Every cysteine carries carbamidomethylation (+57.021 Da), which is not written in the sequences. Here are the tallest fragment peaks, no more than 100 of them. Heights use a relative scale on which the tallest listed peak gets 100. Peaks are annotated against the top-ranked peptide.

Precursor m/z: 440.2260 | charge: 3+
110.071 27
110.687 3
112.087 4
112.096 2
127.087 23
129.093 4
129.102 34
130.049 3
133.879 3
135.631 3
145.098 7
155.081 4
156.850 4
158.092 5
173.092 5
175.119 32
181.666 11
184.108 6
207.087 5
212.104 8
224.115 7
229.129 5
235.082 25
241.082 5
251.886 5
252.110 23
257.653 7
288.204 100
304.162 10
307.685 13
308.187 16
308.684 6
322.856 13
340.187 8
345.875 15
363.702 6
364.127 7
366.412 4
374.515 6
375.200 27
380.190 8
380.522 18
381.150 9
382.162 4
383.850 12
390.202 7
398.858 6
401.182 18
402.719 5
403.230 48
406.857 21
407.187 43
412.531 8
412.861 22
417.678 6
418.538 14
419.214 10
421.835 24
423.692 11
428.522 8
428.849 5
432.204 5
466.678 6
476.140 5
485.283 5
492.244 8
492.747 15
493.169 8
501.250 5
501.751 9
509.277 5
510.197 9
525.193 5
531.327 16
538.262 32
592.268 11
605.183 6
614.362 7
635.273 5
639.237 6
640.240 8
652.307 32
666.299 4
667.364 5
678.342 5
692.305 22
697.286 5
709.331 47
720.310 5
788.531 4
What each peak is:
175.119,y1
288.204,y2
667.364,y6
402.719,y7(2+)
509.277,y10(2+)
173.092,b2
652.307,b7
158.092,y1-17
155.081,b2-18
145.098,a2
110.071,H immonium
112.087,R-17 immonium
Candidate: TAEAAAHHNAGIR, probability 0.95
Molecular formula: C54H87N21O18
Theoretical neutral mass: 1317.6538 Da
Precursor error: +1.8 ppm
Share of listed intensity explained: 21%
Backbone bonds with an ion: 6 of 12
Species: Mycobacterium tuberculosis
Residues the ladder does not order: T1-A2, H8-G11
Further peaks fit a co-eluting peptide: NHEEEM[+15.9949]KDLR (3+, m/z 439.54): b2 252.110, b3 381.150, y3 403.230, b4 510.197, y4 531.327, b5 639.237

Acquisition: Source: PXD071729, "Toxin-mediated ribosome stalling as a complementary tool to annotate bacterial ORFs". The sample was obtained from Mycobacterium tuberculosis H37Rv. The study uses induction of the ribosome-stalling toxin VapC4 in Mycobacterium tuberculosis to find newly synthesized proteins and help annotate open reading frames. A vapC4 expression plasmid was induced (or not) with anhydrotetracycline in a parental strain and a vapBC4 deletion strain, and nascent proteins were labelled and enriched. The proteins were cleaved with trypsin. Instrument | Orbitrap Eclipse.